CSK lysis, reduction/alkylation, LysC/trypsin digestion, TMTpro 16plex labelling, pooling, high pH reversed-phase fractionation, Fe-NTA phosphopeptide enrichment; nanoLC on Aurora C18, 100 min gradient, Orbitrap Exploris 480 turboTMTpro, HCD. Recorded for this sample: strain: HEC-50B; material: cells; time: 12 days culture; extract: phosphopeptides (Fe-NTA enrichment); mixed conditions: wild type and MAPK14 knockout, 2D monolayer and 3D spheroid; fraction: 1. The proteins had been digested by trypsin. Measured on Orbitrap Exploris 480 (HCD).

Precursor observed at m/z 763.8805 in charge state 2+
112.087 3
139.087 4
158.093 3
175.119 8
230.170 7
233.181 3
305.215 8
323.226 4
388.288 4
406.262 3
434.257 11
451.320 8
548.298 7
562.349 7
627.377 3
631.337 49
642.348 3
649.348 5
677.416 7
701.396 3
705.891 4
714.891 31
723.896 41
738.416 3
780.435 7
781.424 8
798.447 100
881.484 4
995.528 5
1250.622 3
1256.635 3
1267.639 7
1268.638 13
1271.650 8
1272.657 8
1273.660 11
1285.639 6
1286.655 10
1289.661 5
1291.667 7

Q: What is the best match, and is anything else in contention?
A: (tmtpro)-ENT(ph)PPALSGTR (prob. 0.99)

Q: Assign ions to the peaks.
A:
  798.45 y8+
  631.34 b3-H3PO4+
  714.89 p-H3PO4++
  434.26 b1+
  781.42 y8-NH3+
  305.22 tag ion
  175.12 y1+
  548.30 b2+
  780.44 y8-H2O+
  995.53 y10-H3PO4+
  881.48 y9-H3PO4+
  406.26 a1+
  158.09 y1-NH3+
  112.09 imm. R-NH3
  701.40 y7+

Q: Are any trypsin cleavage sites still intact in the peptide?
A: It has none.